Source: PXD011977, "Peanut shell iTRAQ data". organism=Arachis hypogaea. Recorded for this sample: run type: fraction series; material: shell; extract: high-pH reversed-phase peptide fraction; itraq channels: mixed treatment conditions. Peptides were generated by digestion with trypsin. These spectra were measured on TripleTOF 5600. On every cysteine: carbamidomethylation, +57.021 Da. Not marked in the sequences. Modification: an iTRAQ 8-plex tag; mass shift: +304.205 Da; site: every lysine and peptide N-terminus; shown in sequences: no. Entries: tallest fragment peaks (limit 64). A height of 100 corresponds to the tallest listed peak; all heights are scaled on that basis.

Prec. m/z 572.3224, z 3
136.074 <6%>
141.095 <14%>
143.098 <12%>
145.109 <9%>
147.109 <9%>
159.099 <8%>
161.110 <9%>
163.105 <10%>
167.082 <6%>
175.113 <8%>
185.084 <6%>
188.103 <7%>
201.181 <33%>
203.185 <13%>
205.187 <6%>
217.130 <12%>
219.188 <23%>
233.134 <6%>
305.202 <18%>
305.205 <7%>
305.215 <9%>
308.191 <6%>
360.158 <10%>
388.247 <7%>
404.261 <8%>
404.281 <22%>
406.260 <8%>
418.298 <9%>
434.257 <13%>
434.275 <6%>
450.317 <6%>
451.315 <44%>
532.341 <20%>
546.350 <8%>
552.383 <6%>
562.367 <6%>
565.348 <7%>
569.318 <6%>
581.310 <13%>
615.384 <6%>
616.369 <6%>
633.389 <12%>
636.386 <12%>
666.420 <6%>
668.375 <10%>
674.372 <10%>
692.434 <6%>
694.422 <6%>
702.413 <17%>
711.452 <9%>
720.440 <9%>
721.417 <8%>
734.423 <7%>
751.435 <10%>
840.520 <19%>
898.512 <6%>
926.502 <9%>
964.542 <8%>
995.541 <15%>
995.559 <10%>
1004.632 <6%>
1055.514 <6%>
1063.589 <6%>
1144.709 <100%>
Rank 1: VQTSPFDGQK
Posterior probability: 99%
Modifications: only the fixed ones; Elemental formula: C62[13C]14H123N19[15N]2O23; Monoisotopic mass: 1713.9511 Da; Error: -3.3 ppm; Bonds covered: 7 of 9; Order taken from the database: P5-F6, G8-Q9
Assigned peaks: y1+ 451.315, y3+ 636.386, y4+ 751.435, y6+ 995.541, b1+ 404.281, b2+ 532.341, b3+ 633.389, b6+ 964.542, b3-H2O+ 615.384, b3-NH3+ 616.369, b4-H2O+ 702.413, int. PFD 360.158, cleaved tag 305.215